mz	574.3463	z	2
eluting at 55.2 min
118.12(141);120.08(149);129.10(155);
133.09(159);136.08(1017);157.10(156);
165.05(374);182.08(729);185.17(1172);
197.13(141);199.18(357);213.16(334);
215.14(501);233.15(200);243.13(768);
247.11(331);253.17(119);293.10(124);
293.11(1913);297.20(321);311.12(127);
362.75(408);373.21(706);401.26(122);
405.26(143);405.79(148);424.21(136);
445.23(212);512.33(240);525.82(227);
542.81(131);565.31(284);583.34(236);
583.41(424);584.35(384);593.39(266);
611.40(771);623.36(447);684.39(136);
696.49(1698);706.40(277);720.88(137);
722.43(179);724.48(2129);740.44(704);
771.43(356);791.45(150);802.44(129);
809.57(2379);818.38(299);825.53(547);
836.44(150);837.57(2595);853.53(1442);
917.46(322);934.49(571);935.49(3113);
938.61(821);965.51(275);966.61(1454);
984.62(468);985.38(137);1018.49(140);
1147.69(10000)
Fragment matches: 182.08 -> y1 +Y; 311.12 -> y2 +E; 424.21 -> y3 +I; 512.33 -> b4; 611.40 -> b5 +V; 724.48 -> b6 +I; 362.75 -> b6++; 837.57 -> b7 +I; 966.61 -> b8 +E; 293.11 -> y2-H2O; 253.17 -> b2-NH3; 593.39 -> b5-H2O; 297.20 -> b5-H2O++; 583.41 -> a5; 696.49 -> a6; 809.57 -> a7; 938.61 -> a8; 1147.69 -> precursor; 136.08 -> immonium Y
First choice: LRNKVIIEY (very high)
Chemical formula: C53H90N14O14 | Monoisotopic mass: 1146.6761 Da | Error: +1.7 ppm | Cleavages seen: 5 of 8 | Source protein: Box C/D snoRNA protein 1 (ZNHIT6, Q9NWK9) | Protein positions: 430-438 | Protein's organism: Homo sapiens | Observed mass: 1146.678 Da | Residues the ladder does not order: L1-K4

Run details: The origin of the sample is Homo sapiens. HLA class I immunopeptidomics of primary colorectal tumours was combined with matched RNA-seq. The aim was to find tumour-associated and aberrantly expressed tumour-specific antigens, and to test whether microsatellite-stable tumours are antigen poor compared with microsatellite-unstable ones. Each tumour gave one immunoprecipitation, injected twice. These are peptides measured without any protease digest. The peptides were measured on Orbitrap Ascend.